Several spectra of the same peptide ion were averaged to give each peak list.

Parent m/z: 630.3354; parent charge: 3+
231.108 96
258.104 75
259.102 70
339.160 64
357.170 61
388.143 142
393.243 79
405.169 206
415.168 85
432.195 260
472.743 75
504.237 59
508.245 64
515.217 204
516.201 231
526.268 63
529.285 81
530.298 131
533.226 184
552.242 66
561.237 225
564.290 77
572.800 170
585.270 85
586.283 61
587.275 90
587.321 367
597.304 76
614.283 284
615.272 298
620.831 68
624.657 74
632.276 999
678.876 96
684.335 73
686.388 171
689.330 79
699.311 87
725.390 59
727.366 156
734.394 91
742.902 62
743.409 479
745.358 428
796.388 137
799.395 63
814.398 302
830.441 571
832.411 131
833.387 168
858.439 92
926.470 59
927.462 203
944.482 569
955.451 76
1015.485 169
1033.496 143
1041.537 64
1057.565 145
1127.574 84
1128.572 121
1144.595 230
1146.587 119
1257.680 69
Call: QFEQVLSLNSGVGHFVK (prob. 99%)
Calculated monoisotopic mass: 1887.9843 Da | Share of listed intensity explained: 59% | Bond coverage: 12 of 16
Annotation: 830.441: y8; 944.482: y9; 743.409: y7; 587.321: y5; 814.398: b7-H2O; 615.272: b5-NH3; 614.283: b5-H2O; 516.201: b4-NH3; 1144.595: y11; 405.169: b3; 515.217: b4-H2O; 533.226: b4; 686.388: y6; 572.800: y11 2+; 727.366: b6-H2O; 1057.565: y10; 388.143: b3-NH3; 832.411: b7; 530.298: y4; 678.876: y13 2+; 734.394: y14-NH3 2+; 1127.574: y11-NH3; 529.285: y10 2+; 393.243: y3; 564.290: y11-NH3 2+; 472.743: y9 2+; 258.104: internal EQ; 624.657: prec-NH3 3+; 259.102: b2-NH3; 1257.680: y12; 620.831: y12-NH3 2+; 339.160: internal EQV-H2O; 742.902: y14 2+; 357.170: internal EQV; 926.470: y9-H2O; 504.237: internal FEQV

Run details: Sample: Zea mays. Fragmentation type: CID.